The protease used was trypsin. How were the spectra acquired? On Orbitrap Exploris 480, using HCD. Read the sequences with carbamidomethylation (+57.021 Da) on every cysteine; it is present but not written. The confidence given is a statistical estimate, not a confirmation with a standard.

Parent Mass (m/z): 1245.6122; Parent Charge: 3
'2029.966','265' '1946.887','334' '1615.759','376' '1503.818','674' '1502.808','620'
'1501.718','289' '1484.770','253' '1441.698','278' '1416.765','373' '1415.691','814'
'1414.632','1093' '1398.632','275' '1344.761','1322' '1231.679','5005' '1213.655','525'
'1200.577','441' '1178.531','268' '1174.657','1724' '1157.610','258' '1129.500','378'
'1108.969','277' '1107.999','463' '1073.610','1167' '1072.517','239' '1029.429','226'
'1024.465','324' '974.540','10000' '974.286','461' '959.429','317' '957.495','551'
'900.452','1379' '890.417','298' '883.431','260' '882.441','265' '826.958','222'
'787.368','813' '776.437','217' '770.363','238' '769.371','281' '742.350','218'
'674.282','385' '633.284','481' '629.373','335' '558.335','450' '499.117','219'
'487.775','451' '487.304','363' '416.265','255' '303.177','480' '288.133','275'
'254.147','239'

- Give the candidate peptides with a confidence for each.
  1. MLEDGQLLGNEDVSLDSETWSAIGTVPTFAAAIQR, near certain, 99%

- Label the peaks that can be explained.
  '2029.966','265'[unknown] '1946.887','334'[unknown] '1615.759','376'[unknown] '1503.818','674'[unknown] '1502.808','620'[unknown]
'1501.718','289'[unknown] '1484.770','253'[unknown] '1441.698','278'[unknown] '1416.765','373'[unknown] '1415.691','814'[unknown]
'1414.632','1093'[unknown] '1398.632','275'[unknown] '1344.761','1322'[y13] '1231.679','5005'[y12] '1213.655','525'[y12-18]
'1200.577','441'[unknown] '1178.531','268'[unknown] '1174.657','1724'[y11] '1157.610','258'[unknown] '1129.500','378'[unknown]
'1108.969','277'[unknown] '1107.999','463'[unknown] '1073.610','1167'[y10] '1072.517','239'[unknown] '1029.429','226'[unknown]
'1024.465','324'[unknown] '974.540','10000'[y9] '974.286','461'[unknown] '959.429','317'[unknown] '957.495','551'[unknown]
'900.452','1379'[b8] '890.417','298'[unknown] '883.431','260'[b8-17] '882.441','265'[b8-18] '826.958','222'[unknown]
'787.368','813'[b7] '776.437','217'[y7] '770.363','238'[unknown] '769.371','281'[unknown] '742.350','218'[unknown]
'674.282','385'[b6] '633.284','481'[unknown] '629.373','335'[y6] '558.335','450'[y5] '499.117','219'[unknown]
'487.775','451'[y9^2+] '487.304','363'[y4] '416.265','255'[y3] '303.177','480'[y2] '288.133','275'[internal-TW]
'254.147','239'[unknown]

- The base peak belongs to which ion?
  The identity of the m/z 974.540 peak is y9: the last 9 residues (PTFAAAIQR), charge 1+.

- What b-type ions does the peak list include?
  b6, b7 and b8.